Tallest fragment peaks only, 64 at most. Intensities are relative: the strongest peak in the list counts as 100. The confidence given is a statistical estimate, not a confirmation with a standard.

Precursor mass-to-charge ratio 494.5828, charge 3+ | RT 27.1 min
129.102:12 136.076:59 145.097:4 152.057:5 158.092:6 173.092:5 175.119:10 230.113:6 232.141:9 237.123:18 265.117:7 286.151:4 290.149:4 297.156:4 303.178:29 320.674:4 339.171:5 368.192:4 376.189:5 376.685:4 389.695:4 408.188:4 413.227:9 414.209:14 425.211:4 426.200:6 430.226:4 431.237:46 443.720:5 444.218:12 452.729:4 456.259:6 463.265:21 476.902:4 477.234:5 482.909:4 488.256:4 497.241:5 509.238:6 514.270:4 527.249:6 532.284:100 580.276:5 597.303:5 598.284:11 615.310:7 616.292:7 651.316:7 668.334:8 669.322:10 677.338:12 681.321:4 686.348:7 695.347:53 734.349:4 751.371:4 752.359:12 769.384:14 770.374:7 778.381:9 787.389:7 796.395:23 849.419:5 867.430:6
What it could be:
1) QGKETAATYTQAGR (99%)
Calculated mass: 1480.7270 Da | Error: -0.3 ppm | Bond coverage: 9 of 13 | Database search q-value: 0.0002 | Protein: YqeY family protein (PBR_2748, D8DZ35) | Species: Segatella baroniae | Precursor neutral mass: 1480.727 Da
Matched peaks:
- immonium Y, 136.076
- internal-TA-CO, 145.097
- a2, 158.092
- internal-TA, 173.092
- y1, 175.119
- internal-TQ, 230.113
- y2, 232.141
- internal-TY-CO, 237.123
- internal-TY, 265.117
- y3-NH3, 286.151
- b3-NH3, 297.156
- y3, 303.178
- y6-H2O²⁺, 339.171
- y7-H2O²⁺, 389.695
- y4-H2O, 413.227
- y4-NH3, 414.209
- b4-H2O, 425.211
- b4-NH3, 426.200
- y4, 431.237
- y5-H2O, 514.270
- b5-NH3, 527.249
- y5, 532.284
- b6-H2O, 597.303
- b6-NH3, 598.284
- b6, 615.310
- b7-H2O, 668.334
- b7-NH3, 669.322
- y13²⁺, 677.338
- b7, 686.348
- y6, 695.347
- b8-H2O, 769.384
- b8-NH3, 770.374
- y7-H2O, 778.381
- b8, 787.389
- y7, 796.395
- y8-H2O, 849.419
- y8, 867.430

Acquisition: Material from Segatella baroniae B14 was analysed. Prevotella bryantii B14 was grown anaerobically with or without monensin (ethanol vehicle control) and sampled over 72 h for label-free proteomics. The design compares monensin-treated and control cultures across time points, with triplicate cultures. The sample: strain: B14; material: cells; medium: M2-B. Proteins were proteolysed with trypsin. Instrument = Q Exactive HF; fragmentation = HCD.